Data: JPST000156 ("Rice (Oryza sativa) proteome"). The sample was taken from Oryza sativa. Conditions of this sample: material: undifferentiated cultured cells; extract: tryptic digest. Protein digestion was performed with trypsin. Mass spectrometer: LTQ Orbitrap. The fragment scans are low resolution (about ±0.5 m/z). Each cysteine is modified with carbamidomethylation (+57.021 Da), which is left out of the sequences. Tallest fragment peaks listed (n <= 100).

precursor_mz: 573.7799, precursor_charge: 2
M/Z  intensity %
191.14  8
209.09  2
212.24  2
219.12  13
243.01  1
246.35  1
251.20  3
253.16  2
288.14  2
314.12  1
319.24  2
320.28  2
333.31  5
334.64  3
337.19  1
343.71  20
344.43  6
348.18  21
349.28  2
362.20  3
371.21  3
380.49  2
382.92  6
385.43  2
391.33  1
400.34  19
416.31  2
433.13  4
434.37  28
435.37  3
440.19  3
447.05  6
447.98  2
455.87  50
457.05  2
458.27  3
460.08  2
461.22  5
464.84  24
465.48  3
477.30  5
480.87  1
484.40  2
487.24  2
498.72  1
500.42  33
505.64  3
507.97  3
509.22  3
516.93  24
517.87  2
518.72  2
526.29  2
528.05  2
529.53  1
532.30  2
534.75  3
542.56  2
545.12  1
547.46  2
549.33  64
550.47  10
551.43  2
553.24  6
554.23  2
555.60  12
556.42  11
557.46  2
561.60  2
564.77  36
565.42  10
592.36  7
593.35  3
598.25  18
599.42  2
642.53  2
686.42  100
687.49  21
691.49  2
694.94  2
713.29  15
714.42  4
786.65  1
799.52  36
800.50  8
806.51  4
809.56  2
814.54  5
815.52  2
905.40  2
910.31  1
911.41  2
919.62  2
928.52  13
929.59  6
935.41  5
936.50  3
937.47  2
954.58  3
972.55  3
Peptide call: FAELHDTSAR (99%)
Mods: none; Formula: C49H75N15O17; Intensity explained: 72%; Backbone bonds with an ion: 8 of 9; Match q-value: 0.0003; Residues the ladder does not order: S8-A9
Peak identities:
y6: 686.42
y5: 549.33
y8-18^2+: 455.87
y7: 799.52
precursor-18^2+: 564.77
y9^2+: 500.42
y4: 434.37
y8^2+: 464.84
y6 iso1: 687.49
b3: 348.18
y6^2+: 343.71
y7^2+: 400.34
b5: 598.25
b6: 713.29
b2: 219.12
y8: 928.52
y5 iso1: 550.47
y7 iso1: 800.50
a2: 191.14
y8 iso1: 929.59
b4: 461.22
y3: 333.31
b7: 814.54
b6 iso1: 714.42
y4 iso1: 435.37
b9: 972.55
b9-18: 954.58
b5 iso1: 599.42
y4-18: 416.31
b7 iso1: 815.52